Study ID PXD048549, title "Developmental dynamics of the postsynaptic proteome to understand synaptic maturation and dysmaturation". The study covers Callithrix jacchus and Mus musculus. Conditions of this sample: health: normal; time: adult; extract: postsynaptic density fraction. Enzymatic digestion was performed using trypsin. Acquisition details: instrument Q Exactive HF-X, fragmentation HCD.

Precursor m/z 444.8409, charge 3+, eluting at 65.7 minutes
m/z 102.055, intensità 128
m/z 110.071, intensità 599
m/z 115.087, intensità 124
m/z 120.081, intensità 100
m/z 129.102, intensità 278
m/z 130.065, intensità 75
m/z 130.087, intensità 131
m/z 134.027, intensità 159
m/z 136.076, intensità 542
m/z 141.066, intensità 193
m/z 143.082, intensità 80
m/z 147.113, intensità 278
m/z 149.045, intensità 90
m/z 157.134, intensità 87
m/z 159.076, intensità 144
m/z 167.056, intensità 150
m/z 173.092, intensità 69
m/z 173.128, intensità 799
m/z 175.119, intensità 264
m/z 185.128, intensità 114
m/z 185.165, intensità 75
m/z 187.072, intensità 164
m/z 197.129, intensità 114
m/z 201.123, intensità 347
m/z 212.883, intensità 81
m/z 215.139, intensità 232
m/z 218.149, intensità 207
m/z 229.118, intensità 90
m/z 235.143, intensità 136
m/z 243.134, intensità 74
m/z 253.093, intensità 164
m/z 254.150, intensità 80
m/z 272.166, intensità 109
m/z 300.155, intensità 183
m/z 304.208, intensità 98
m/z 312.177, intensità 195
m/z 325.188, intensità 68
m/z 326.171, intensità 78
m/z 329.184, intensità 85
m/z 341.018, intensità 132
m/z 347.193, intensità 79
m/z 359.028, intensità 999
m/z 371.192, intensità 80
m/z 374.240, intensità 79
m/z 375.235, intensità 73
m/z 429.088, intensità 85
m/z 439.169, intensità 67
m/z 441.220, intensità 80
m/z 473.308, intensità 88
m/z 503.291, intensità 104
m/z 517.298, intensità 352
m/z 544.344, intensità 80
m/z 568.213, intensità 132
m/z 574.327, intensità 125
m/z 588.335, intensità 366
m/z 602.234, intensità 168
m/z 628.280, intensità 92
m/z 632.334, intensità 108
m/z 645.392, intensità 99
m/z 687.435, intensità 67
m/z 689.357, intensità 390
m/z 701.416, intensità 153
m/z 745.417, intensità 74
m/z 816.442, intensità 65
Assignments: 175.12 is y1, 312.18 is y2, 441.22 is y3, 602.23 is y4, 253.09 is b2, 439.17 is b3, 568.21 is b4, 102.06 is imm(E), 110.07 is imm(H), 136.08 is imm(Y)
Candidate: HDWEYC[+58.0055]EHR, probability 99%
Mods: carboxymethylation on C6
Theoretical neutral mass: 1331.4989 Da
Intensity explained: 21%
Bonds covered: 7 of 8
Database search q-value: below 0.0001
Precursor neutral mass: 1331.501 Da
Order not shown by the fragments: H1-D2